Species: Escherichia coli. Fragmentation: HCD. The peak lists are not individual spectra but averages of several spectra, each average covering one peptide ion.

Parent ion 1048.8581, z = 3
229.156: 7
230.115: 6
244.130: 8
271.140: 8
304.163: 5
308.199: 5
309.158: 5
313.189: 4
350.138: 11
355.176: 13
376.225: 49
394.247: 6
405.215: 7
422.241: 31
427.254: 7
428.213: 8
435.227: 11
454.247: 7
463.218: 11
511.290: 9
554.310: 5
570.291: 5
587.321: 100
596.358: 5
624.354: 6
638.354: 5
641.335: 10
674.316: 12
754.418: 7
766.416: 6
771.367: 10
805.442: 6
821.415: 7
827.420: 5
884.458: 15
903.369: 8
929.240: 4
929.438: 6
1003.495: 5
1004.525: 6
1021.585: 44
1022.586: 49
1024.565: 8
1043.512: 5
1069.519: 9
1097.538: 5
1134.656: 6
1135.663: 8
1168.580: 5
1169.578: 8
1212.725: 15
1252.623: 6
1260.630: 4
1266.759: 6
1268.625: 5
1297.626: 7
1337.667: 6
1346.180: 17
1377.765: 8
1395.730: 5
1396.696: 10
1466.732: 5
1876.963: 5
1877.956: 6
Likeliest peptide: APWVGITQDEAVAQN(deam)ADN(deam)QLPGIISHIER
Estimated confidence: firm, 98%
Other contenders: n/a
Calculated mass: 3143.5524 Da | Intensity explained: 36% | Organism: Escherichia coli | Order not shown by the fragments: A1-W3, G5-I6, T7-E10, A13-Q14, N15-D17, N18-Q19, P21-I23, H26-I27, E28-R29
Explained peaks: 304.163 is y2, 355.176 is b3, 454.247 is b4, 511.290 is y9(2+), 554.310 is y4, 596.358 is a6, 624.354 is b6, 641.335 is y5, 754.418 is y6, 1004.525 is y9-NH3, 1021.585 is y9, 1022.586 is y9 M+1, 1024.565 is y19(2+), 1097.538 is b10, 1134.656 is y10, 1135.663 is y10 M+1, 1168.580 is b11, 1252.623 is y23-NH3(2+), 1337.667 is y25-NH3(2+), 1346.180 is y25(2+), 1377.765 is y12, 1395.730 is y26(2+), 1466.732 is b14, 1877.956 is y17